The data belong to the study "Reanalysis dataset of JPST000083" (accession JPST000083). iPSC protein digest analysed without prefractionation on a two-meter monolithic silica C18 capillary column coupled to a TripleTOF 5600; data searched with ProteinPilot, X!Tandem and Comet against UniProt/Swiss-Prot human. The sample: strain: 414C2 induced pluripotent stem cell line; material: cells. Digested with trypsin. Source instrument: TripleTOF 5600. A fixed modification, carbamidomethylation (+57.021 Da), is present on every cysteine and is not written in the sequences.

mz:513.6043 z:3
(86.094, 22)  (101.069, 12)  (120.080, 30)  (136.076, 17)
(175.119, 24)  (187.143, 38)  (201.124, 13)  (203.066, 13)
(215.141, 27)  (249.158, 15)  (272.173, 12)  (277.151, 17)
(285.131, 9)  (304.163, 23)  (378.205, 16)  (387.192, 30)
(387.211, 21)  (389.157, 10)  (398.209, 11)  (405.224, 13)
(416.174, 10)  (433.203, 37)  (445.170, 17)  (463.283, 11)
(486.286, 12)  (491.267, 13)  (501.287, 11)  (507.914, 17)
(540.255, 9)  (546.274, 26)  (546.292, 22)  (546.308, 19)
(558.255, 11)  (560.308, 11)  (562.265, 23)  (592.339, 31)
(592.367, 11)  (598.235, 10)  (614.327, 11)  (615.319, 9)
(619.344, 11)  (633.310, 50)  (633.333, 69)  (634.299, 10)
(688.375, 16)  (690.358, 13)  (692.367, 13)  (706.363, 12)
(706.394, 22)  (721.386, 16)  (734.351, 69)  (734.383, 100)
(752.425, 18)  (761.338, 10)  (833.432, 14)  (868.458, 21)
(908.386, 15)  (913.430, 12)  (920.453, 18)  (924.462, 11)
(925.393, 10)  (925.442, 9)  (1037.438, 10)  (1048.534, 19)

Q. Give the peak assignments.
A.
- y5, 633.310
- a2, 187.143
- y3, 433.203
- b2, 215.141
- y1, 175.119
- y2, 304.163
- imm L/I, 86.094
- y4, 546.292
- y9, 1048.534
- y8, 920.453
- imm Y, 136.076
- b6-H2O, 688.375
- b3, 378.205
- y7, 833.432
- b6, 706.363
- b5, 619.344
- y3-NH3, 416.174
- y5-H2O, 615.319

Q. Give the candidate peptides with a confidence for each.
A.
1. TLYLQSVTSIEER	almost certain

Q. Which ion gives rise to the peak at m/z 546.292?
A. Peak m/z 546.292 -> y4: the last 4 residues (IEER), charge 1+.

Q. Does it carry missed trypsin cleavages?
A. There are none.

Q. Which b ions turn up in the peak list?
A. b2, b3, b5 and b6.

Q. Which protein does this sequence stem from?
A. NEDD8-activating enzyme E1 catalytic subunit (UBA3, Q8TBC4), residues 412 to 424.